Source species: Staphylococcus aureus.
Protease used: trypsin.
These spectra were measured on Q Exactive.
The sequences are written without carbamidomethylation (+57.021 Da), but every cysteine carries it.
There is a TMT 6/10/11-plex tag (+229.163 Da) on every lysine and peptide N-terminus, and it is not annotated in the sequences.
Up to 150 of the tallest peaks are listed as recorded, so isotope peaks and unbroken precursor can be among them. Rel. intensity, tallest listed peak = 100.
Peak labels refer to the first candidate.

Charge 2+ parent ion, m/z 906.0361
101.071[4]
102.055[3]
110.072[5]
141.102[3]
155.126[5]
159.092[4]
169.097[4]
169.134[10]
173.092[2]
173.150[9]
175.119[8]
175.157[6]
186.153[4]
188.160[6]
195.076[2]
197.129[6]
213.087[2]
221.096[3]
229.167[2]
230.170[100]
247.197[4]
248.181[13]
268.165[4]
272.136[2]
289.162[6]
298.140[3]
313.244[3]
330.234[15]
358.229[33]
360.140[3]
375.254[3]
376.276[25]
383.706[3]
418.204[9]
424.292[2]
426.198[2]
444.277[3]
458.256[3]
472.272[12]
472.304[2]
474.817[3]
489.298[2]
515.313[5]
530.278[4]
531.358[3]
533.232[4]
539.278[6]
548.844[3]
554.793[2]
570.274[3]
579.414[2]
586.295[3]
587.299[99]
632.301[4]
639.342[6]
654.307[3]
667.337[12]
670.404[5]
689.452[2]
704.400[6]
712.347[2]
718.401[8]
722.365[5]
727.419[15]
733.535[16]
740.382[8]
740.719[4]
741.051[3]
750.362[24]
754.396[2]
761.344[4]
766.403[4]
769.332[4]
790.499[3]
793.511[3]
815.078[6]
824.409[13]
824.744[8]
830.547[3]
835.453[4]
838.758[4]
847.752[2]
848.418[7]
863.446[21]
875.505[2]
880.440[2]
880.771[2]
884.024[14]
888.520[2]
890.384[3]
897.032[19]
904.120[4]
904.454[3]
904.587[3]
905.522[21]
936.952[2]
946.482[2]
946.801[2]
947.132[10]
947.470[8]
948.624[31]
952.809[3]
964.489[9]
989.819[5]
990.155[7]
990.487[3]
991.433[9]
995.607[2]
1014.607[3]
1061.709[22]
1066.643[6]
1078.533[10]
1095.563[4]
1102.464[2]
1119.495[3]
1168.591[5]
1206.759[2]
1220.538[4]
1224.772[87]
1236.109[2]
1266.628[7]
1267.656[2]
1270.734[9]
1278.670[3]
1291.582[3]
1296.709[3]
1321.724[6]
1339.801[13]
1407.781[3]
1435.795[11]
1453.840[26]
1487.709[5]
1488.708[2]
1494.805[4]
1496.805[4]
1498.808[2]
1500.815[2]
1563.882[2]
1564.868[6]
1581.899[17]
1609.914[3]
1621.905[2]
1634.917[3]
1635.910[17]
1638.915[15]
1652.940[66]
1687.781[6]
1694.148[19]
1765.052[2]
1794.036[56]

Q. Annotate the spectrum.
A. 376.276 [y1 +K], 733.535 [y2 +K], 948.624 [y4 +TN], 474.817 [y4²⁺], 1061.709 [y5 +L], 531.358 [y5²⁺], 1224.772 [y6 +Y], 1339.801 [y7 +D], 670.404 [y7²⁺], 1453.840 [y8 +N], 727.419 [y8²⁺], 358.229 [b1 +Q], 472.272 [b2 +N], 587.299 [b3 +D], 750.362 [b4 +Y], 863.446 [b5 +L], 964.489 [b6 +T], 1078.533 [b7 +N], 1435.795 [b8 +K], 718.401 [b8²⁺], 830.547 [y3-NH3], 1206.759 [y6-H2O], 570.274 [b3-NH3], 946.482 [b6-H2O], 947.470 [b6-NH3], 330.234 [a1], 444.277 [a2], 722.365 [a4], 835.453 [a5], 897.032 [precursor-H2O²⁺], 101.071 [imm. Q], 230.170 [intact tag]

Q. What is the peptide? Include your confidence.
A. QNDYLTNKK
Est. probability: 99%
Lower-ranked matches: none

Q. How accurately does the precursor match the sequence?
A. Calc. m/z 906.0351, error +1.1 ppm.

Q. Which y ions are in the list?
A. y1, y2, y4, y5, y6, y7 and y8.

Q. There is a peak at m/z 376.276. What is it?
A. The annotation at m/z 376.276 is y1, which stands for the last residue (K), charge 1+.